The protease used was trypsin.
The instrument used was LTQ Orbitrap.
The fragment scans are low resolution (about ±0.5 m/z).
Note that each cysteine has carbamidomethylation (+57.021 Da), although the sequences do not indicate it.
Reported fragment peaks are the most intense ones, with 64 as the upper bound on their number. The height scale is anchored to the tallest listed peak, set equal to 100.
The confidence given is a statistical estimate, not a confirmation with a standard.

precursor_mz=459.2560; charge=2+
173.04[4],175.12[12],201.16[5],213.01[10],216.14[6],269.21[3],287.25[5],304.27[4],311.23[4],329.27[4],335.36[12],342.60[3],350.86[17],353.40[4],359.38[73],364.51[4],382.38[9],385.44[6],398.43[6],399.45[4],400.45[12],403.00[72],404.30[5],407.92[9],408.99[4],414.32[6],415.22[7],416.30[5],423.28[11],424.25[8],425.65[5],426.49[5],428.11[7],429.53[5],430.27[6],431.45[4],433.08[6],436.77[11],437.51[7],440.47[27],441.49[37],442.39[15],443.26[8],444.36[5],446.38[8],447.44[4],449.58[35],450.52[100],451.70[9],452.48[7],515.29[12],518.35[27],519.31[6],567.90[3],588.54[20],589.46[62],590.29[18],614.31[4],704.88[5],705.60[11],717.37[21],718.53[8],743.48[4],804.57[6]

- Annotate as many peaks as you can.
  175.12 (y1 +R) | 304.27 (y2 +E) | 518.35 (y4 +DV) | 589.46 (y5 +A) | 717.37 (y6 +K) | 359.38 (y6²⁺) | 804.57 (y7 +S) | 201.16 (b2 +LS) | 329.27 (b3 +K) | 400.45 (b4 +A) | 515.29 (b5 +D) | 614.31 (b6 +V) | 743.48 (b7 +E) | 311.23 (b3-H2O) | 382.38 (b4-H2O) | 403.00 (y7²⁺ or y3) | 450.52 (prec-H2O²⁺) | 519.31 (y4+i) | 590.29 (y5+i) | 718.53 (y6+i)

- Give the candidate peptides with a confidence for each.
  * LSKADVER: 0.99

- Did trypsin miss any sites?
  Number missed: 1, directly after K3.

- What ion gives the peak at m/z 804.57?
  At m/z 804.57: y7, corresponding to the last 7 residues (SKADVER), charge 1+.

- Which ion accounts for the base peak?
  The ion at m/z 450.52 is prec-H2O²⁺, corresponding to the whole peptide after loss of water.

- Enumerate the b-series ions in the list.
  b2, b3, b4, b5, b6 and b7.